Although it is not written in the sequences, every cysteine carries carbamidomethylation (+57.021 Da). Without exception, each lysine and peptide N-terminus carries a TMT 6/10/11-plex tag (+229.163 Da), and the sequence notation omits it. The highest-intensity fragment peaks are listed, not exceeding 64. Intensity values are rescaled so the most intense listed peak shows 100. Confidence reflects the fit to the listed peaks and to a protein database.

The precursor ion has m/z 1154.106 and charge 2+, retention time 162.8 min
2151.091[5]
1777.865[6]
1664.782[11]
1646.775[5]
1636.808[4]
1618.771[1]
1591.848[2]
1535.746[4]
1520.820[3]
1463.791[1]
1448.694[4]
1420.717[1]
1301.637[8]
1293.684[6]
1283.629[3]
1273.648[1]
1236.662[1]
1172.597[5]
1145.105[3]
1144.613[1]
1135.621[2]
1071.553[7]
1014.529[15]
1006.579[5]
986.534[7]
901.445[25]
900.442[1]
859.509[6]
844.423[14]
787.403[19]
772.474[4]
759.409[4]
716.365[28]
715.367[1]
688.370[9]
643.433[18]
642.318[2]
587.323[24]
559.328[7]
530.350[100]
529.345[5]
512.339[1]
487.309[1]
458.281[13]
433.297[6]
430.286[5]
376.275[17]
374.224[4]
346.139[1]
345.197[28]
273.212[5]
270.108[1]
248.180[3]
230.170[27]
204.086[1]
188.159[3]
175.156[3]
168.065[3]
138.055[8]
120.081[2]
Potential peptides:
* DLEEAGGLGTEFSELPGK (confidence 99%)
Mods: only the fixed ones; Molecular formula: C96[13C]8H165N21[15N]2O35; Theoretical neutral mass: 2306.2048 Da; Intensity explained: 89%; Bond coverage: 17 of 17; Source protein: Nestin (NES, P48681); Location: 1143-1160; Protein's organism: Homo sapiens; Precursor neutral mass: 2306.197 Da
Fragment assignments:
530.350: y3
345.197: b1
716.365: b4
230.170: whole tag
901.445: b7
587.323: b3
787.403: b5
643.433: y4
376.275: y1
1014.529: b8
844.423: b6
458.281: b2
1664.782: b14
688.370: a4
1301.637: b11
559.328: a3
1071.553: b9
986.534: a8
433.297: y2
1293.684: y10
1777.865: b15
859.509: y6
1172.597: b10
430.286: a2
1006.579: y7
1646.775: b14-H2O
1535.746: b13
759.409: a5
772.474: y5
1283.629: b11-H2O
1145.105: parent-H2O²⁺
1520.820: y13
1591.848: y14
1135.621: y8
120.081: immonium F
1463.791: y12
1236.662: y9
512.339: y3-H2O
1273.648: a11

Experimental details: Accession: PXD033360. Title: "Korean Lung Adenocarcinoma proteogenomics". Taxon: Homo sapiens. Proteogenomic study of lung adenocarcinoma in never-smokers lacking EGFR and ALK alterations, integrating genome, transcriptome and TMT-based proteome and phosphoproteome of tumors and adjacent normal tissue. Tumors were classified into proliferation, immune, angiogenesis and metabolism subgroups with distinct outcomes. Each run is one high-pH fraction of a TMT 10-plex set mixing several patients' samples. Recorded for this sample: material: lung tissue; clinical group: never-smoker lung adenocarcinoma without EGFR or ALK alteration; extract: tryptic peptides, high-pH reversed-phase fraction, global proteome; fraction: 21. Proteins were cut into peptides with trypsin. Acquisition details: instrument Q Exactive, fragmentation HCD.